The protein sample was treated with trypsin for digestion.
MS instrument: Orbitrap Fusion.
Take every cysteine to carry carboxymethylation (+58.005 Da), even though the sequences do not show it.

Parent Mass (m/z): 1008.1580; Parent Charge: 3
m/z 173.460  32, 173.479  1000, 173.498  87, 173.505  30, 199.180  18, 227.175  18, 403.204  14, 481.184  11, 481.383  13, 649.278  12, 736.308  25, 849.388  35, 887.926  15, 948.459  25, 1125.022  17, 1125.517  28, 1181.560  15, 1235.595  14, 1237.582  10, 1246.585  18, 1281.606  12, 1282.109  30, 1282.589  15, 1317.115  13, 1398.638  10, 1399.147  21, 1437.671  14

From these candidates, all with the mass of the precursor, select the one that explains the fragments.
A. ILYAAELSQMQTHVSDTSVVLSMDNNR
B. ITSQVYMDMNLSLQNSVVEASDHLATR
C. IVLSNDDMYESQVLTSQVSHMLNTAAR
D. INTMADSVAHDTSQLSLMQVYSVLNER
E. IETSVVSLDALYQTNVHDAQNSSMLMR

The answer is ILYAAELSQMQTHVSDTSVVLSMDNNR, option A.

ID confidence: 0.99
Assigned peaks:
m/z 199.180: a2+
m/z 227.175: b2+
m/z 403.204: y3+
m/z 649.278: y5+
m/z 736.308: y6+
m/z 849.388: y7+
m/z 887.926: y16++
m/z 948.459: y8+
m/z 1125.022: y20++
m/z 1125.517: y20++ M+1
m/z 1181.560: y21++
m/z 1235.595: y11+
m/z 1237.582: y22-NH3++
m/z 1281.606: y23++
m/z 1282.109: y23++ M+1
m/z 1317.115: y24++
m/z 1398.638: y25++
m/z 1399.147: y25++ M+1
m/z 1437.671: y13+